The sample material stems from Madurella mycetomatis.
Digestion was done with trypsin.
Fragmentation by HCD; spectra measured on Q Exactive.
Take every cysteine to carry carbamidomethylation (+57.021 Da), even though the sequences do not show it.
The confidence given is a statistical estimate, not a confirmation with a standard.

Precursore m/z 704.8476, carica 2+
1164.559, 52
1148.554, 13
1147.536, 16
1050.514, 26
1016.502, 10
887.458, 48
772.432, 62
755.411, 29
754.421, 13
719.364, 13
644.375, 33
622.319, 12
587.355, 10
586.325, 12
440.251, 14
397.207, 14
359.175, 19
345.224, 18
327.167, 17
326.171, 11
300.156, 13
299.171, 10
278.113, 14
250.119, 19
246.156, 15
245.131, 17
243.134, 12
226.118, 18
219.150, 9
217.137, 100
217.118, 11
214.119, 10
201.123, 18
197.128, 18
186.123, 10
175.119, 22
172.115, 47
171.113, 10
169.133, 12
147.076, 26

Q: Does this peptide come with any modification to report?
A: No, nothing to report.

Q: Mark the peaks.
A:
int GL 171.113
y1 175.119
a2 217.137
int LE 243.134
b2 245.131
y2 246.156
int NY-CO 250.119
int NY 278.113
int QGL 299.171
int GLE 300.156
y3 345.224
b3 359.175
y5 587.355
y6 644.375
y7-H2O 754.421
y7-NH3 755.411
y7 772.432
y8 887.458
y9 1050.514
y10-NH3 1147.536
y10 1164.559

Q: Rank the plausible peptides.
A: MINYDQGLEVAR, almost certain, 99%

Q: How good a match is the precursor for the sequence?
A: The error is -0.7 ppm, given a calculated m/z of 704.8481.

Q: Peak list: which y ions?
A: y1, y2, y3, y5, y6, y7, y8, y9 and y10.

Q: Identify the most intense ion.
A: At m/z 217.137 the ion is a2, which denotes the first 2 residues (MI), charge 1+, minus CO.

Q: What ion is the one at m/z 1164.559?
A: The ion observed at m/z 1164.559 is y10. It represents the last 10 residues (NYDQGLEVAR), charge 1+.